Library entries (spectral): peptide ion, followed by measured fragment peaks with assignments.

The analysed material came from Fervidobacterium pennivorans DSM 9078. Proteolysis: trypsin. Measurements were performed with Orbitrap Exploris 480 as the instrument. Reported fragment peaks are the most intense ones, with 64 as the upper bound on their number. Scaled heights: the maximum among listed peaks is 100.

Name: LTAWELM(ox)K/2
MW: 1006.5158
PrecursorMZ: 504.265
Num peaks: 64
120.0807 89
129.0661 16
129.1022 100 y1-H2O
132.1018 14
136.0755 88
142.1228 21
143.1177 15
147.0769 14
147.1129 28 y1
149.0447 34
152.1064 13
159.0916 26 imm(W)
167.0555 36
169.1327 17
173.1285 62
175.1194 53
178.0531 16
185.1652 19
187.1443 54 a2
197.1284 50 b2-H2O
198.0873 22
201.1228 48
215.1391 79 b2
217.1362 17
221.1273 16
226.5339 37
226.5654 75
232.0751 27
233.1646 16
242.1499 13
243.1338 20
245.0793 17
245.1139 54
249.1609 17
260.1978 14
281.0526 17
294.1480 26 y2
299.0619 57
301.0597 25
345.9768 17
347.1016 17
360.0289 16
398.2013 19
407.2346 14 y3
415.0370 16
416.0359 24
418.9942 13
438.2469 18
471.3039 15
472.2842 14
476.1460 59
536.2729 15 y4
561.2307 16
566.2917 29
589.2298 28
658.3555 16 y5-CH4SO
695.3317 13
722.3540 27 y5
729.3938 38 y6-CH4SO
757.3723 25
793.4117 28
830.4371 20 y7-CH4SO
894.4386 19 y7
895.4506 20
Probability correct: 0.99

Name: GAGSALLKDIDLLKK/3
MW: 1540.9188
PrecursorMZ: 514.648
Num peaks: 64
120.0811 87
129.0662 39 b2
129.1025 100 y1-H2O
130.0662 6
130.0868 11 y1-NH3
136.0760 46
147.1132 22 y1
155.0829 5
155.1182 34
157.1345 6
159.0921 11
159.1129 7
162.0912 6
173.0925 8
175.1193 27
183.1495 9
185.1285 5
198.0877 11 internal AGS-H2O
199.1809 8
201.0878 6
201.1234 6
203.1217 26
205.1170 10
207.1132 22
216.0990 9 internal AGS
217.0990 6
226.5522 9
229.1180 7
231.1171 6
235.1084 12
242.1862 7
273.1360 9
275.2084 12 y2
329.1827 8 internal GSAL
486.8079 5 y8++
501.3804 5 y4
516.3183 8
517.3253 9
565.3104 17
585.3251 7
599.8958 5 y10++
616.3538 9
631.3436 7
632.3467 9
633.3472 10
678.9257 6 y12++
694.3535 33
698.4217 11 b8
707.4395 27 y13++
729.4262 17
793.4222 28
794.4152 25
795.4116 26
796.4112 41
799.3937 7
844.5340 11
845.5161 10
880.4540 33
913.4965 6
915.4578 11
927.4555 16
966.5008 6
972.6130 16 y8
1085.6979 8 y9
Probability correct: 0.99

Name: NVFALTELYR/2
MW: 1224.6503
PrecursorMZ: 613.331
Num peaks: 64
120.0805 59 imm(F)
127.0864 9
129.1020 36
136.0753 19 imm(Y)
141.1017 12
147.1123 7
157.1333 23 internal AL-CO
159.0916 6
166.0859 5
169.0974 13
171.1126 12
175.1185 19 y1
183.1488 11
185.1287 8 internal AL
186.1233 100 a2
191.1178 6 internal FA-CO
199.1070 9
201.1233 5
204.1351 4
211.1439 6
214.1181 32 b2
215.1390 5 internal LT
219.1130 6 internal FA
219.1482 5
226.5336 11
226.5642 23
230.1476 7
233.1647 4
240.1342 4
243.1345 5 internal EL
277.1171 3
312.1908 8
321.1558 6 y2-NH3
338.1828 7 y2
361.1855 13 b3
434.2410 4 y3-NH3
442.2748 5
451.2661 16 y3
470.2060 7
507.2049 4
550.3322 6
580.3045 7 y4
635.3004 3
646.3307 4
679.3719 4
681.3568 25 y5
717.3475 4
724.3687 4
728.8313 5
730.3814 4
748.3751 9
780.4214 6
788.4926 4
790.4125 4
794.4389 27 y6
801.9345 4
802.4470 4
865.4771 42 y7
871.4290 5
913.4627 7
939.3976 8
948.5178 6
1012.5435 90 y8
1121.5955 9
Probability correct: 0.99

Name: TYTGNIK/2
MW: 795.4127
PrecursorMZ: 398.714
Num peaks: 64
120.0811 9
129.1021 47 y1-H2O
130.0862 8 y1-NH3
136.0754 62 imm(Y)
147.0442 2
147.1125 14 y1
157.1336 3
157.8575 2
158.0920 4
159.0763 4 internal TG
159.1126 25
169.1087 3
174.0915 3
175.1185 15
185.1648 4
187.1072 7
192.1021 7
193.0971 7
200.1387 2
207.1133 5
210.0250 5
211.1048 2
219.1122 3
226.5524 31
226.5781 2
230.1132 7
237.1232 100 a2
240.1346 2
249.1597 4
252.1701 3
255.1024 2
257.1626 3
258.1474 4 y5-NH3++
260.1976 10 y2
262.1503 3
265.1183 6 b2
273.1194 29 internal TGN
289.1633 3
297.1606 3
306.1624 3
337.2081 3
341.1793 3
358.2070 6
365.2032 6
368.1860 2
374.2374 3 y3
380.1924 8
386.2022 6 internal TGNI
387.1882 3
402.1997 2
418.2040 4
431.2607 11 y4
435.2349 9
504.2484 3
515.2844 2 y5-NH3
520.2259 3
532.3091 49 y5
542.2925 4
563.3247 4
602.3251 3
609.2950 5
677.3649 4 y6-H2O
695.3646 8 y6
717.3487 2
Probability correct: 0.99